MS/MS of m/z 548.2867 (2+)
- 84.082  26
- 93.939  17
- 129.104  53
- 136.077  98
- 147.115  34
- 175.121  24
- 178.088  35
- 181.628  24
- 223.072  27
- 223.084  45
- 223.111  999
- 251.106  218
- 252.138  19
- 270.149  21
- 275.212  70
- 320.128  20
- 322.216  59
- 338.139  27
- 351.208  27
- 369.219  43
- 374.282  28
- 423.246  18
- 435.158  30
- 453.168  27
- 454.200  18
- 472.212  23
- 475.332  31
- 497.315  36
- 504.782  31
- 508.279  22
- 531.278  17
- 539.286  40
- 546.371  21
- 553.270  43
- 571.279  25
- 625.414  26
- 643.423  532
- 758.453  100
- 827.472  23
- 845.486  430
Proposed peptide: SYSDPATVKK, high
Modifications: none; Chemical formula: C48H78N12O17; Mass error: -1.8 ppm; Intensity explained: 90%; Cleavages seen: 9 of 9; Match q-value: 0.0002; From protein: Photosystem II CP47 reaction center protein (psbB, P56777); Position in protein: 410-419; Protein's organism: Arabidopsis thaliana; Observed mass: 1094.559 Da; Cleavage: one end was not made by the enzyme; Residues the ladder does not order: none
Assigned peaks:
147.115: y1+
275.212: y2+
374.282: y3+
475.332: y4+
546.371: y5+
643.423: y6+
322.216: y6++
758.453: y7+
845.486: y8+
423.246: y8++
504.782: y9++
251.106: b2+
338.139: b3+
453.168: b4+
129.104: y1-H2O+
625.414: y6-H2O+
827.472: y8-H2O+
320.128: b3-H2O+
435.158: b4-H2O+
223.111: a2+
539.286: prec-H2O++
252.138: internal-PAT-H2O
270.149: internal-PAT
369.219: internal-PATV
497.315: internal-PATVK
84.082: imm(K-NH3)
136.077: imm(Y)

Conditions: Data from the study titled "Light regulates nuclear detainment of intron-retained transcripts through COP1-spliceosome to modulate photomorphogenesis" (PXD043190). Species of origin: Arabidopsis thaliana. Recorded for this sample: genotype: DCS2 overexpression (YFP tag); treatment: immunoprecipitation bait DCS2 (YFP tag). Proteins were proteolysed with trypsin. MS/MS on Orbitrap Fusion, fragmentation by HCD.